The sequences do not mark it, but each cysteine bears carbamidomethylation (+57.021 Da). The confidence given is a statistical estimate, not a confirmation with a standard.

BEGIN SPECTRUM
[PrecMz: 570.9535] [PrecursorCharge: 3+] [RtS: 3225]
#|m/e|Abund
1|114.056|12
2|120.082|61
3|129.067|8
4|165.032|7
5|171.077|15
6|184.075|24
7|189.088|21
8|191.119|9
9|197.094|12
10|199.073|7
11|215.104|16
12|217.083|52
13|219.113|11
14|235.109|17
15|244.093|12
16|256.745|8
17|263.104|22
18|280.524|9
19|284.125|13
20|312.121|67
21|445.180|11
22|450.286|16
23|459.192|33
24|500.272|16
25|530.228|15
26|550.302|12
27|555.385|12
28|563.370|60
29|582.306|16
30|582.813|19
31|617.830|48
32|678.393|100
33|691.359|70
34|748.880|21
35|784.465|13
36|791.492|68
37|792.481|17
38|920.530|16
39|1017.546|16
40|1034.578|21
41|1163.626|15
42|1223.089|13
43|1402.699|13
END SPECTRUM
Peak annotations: y3 +FRK = 450.286, y4 +L = 563.370, y5 +D = 678.393, y6 +L = 791.492, y7 +E = 920.530, y8 +N = 1034.578, y9 +E = 1163.626, y9 2+ = 582.306, y10 2+ +A = 617.830, y11 2+ +F = 691.359, y12 2+ +D = 748.880, b1 +(+42.01)-A = 114.056, b2 +T = 215.104, y8-NH3 = 1017.546, b2-H2O = 197.094, b3-H2O = 312.121, b4-H2O = 459.192, b5-H2O = 530.228, internal TD-CO = 189.088, internal FA-CO = 191.119, internal TD-H2O = 199.073, internal TD = 217.083, internal FA = 219.113, internal DF-CO = 235.109, internal EN = 244.093, internal DF = 263.104, Imm-F = 120.082, y9 2+ isotope = 582.813
Sequence: (+42.01)-ATDFAENELDLFRK (near certain)
Modifications: acetylation on the N-terminus; Theoretical neutral mass: 1709.8261 Da; Error: +7.4 ppm; Backbone bonds with an ion: 11 of 13; Protein: Non-structural maintenance of chromosomes element 1 homolog (NSMCE1, Q8WV22); Neutral mass: 1709.839 Da

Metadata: Origin (species): Homo sapiens. Fragmentation used: HCD.